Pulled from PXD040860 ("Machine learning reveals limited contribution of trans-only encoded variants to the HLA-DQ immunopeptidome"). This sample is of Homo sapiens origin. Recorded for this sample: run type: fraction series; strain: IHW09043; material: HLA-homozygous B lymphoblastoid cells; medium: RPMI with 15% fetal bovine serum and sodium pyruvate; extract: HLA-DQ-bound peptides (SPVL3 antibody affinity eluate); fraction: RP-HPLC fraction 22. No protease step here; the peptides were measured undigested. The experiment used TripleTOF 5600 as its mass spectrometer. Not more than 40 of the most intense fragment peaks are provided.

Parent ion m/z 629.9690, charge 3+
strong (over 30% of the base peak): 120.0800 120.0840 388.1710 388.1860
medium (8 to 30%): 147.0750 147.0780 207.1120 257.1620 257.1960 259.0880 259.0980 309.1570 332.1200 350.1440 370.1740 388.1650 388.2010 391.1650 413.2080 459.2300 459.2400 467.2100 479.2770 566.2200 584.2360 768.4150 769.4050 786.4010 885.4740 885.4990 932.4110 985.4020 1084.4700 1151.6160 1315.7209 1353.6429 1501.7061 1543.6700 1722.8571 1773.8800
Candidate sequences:
- FSDSFFNSAVQKAAPGSQ - 0.90
Mods: none
Error: +2.8 ppm
Explained intensity: 42%
Bond coverage: 5 of 17
Source protein: Dolichyl-diphosphooligosaccharide--protein glycosyltransferase 48 kDa subunit (DDOST, P39656)
Taxon: Homo sapiens
Precursor neutral mass: 1886.885 Da
Residues whose order the peaks leave open: F1-F5, F6-A9, Q11-A14, P15-S17
Peak identities:
  388.1860 y4+
  120.0800 imm. F
  147.0750 y1+
  207.1120 a2+
  332.1200 b3-H2O+
  768.4150 y8-H2O+
  786.4010 y8+
  885.4740 y9+
  985.4020 b9-H2O+
  370.1740 y4-H2O+
  1084.4700 b10-H2O+
  566.2200 b5-H2O+
  584.2360 b5+